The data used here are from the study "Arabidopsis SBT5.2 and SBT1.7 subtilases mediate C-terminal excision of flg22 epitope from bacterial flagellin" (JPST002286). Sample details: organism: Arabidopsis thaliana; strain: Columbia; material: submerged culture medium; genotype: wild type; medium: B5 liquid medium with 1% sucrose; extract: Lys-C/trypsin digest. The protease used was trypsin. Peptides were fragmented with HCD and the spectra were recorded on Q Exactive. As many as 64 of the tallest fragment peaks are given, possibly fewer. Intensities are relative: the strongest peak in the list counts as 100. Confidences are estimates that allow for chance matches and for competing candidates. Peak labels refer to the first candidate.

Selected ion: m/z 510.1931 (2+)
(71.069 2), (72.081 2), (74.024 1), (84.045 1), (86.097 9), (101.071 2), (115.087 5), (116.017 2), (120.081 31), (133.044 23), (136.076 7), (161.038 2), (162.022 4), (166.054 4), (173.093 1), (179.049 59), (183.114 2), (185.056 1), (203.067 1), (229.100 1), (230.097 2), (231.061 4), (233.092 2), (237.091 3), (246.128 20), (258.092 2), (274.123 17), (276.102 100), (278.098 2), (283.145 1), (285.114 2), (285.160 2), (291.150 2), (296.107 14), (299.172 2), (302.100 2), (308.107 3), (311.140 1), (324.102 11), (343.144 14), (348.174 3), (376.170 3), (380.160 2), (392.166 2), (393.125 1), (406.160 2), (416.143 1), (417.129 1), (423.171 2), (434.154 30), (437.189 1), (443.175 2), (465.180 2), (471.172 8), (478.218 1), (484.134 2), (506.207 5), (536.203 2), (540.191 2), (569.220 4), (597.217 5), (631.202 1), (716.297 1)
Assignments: 179.05 is y(1) +C(+57.02), 276.10 is y(2) +P, 423.17 is y(3) +F, 274.12 is b(2) +C(+57.02)I, 434.15 is b(3) +C(+57.02), 597.22 is b(4) +Y, 161.04 is y(1)-18, 258.09 is y(2)-18, 416.14 is b(3)-18, 133.04 is a(1), 246.13 is a(2), 406.16 is a(3), 569.22 is a(4), 283.15 is int. YF-28, 296.11 is int. C(+57.02)Y-28, 311.14 is int. YF, 324.10 is int. C(+57.02)Y, 437.19 is int. IC(+57.02)Y, 471.17 is int. C(+57.02)YF, 86.10 is imm. L/I, 120.08 is imm. F, 136.08 is imm. Y
Sequences that fit: {"C(+57.02)IC(+57.02)YFPC(+57.02)": "99%"}
Modified residues: carbamidomethylation on C1, carbamidomethylation on C3 and carbamidomethylation on C7
Precursor error: +0.6 ppm
Neutral mass: 1018.372 Da
Stretches of unproven order: C1-I2